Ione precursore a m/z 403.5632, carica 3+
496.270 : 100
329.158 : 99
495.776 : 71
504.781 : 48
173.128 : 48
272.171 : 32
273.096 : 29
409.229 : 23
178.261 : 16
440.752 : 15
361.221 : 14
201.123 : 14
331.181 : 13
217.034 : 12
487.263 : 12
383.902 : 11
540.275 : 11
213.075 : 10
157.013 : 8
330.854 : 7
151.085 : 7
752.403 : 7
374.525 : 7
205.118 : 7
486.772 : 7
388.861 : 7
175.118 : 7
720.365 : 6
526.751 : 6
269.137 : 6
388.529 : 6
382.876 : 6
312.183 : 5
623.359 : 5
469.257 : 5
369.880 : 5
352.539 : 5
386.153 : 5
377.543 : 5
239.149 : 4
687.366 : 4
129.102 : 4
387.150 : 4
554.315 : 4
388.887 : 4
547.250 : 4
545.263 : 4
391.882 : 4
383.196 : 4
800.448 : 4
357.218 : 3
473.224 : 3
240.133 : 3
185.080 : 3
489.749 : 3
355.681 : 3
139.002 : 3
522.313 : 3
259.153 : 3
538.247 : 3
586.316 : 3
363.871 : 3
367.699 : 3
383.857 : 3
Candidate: TVQKETIHPR
Probability: 99%
PTMs: none
Formula: C52H89N17O16
Calculated mass: 1207.6673 Da
Error: +0.4 ppm
Bonds covered: 9 of 9
Taxon: Homo sapiens
Order taken from the database: none
Fragment matches: a2 173.128; y1 175.118; b2 201.123; y3++ 205.118; y2 272.171; y5++ 312.183; y6-H2O++ 367.699; y9+++ 369.880; y3 409.229; y7++ 440.752; b8++ 469.257; y8-H2O++ 495.776; y8-NH3++ 496.270; y8++ 504.781; y4 522.313; y9++ 554.315; b5 586.316; y5 623.359; b6 687.366; y6 752.403; b7 800.448

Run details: Source organism: Homo sapiens. Conditions of this sample: material: brain tumor tissue; clinical group: medulloblastoma; extract: HLA class I immunoprecipitation (W6/32). The spectra come from peptides that were not subjected to protease digestion. Spectra were recorded on Orbitrap Fusion Lumos using CID fragmentation.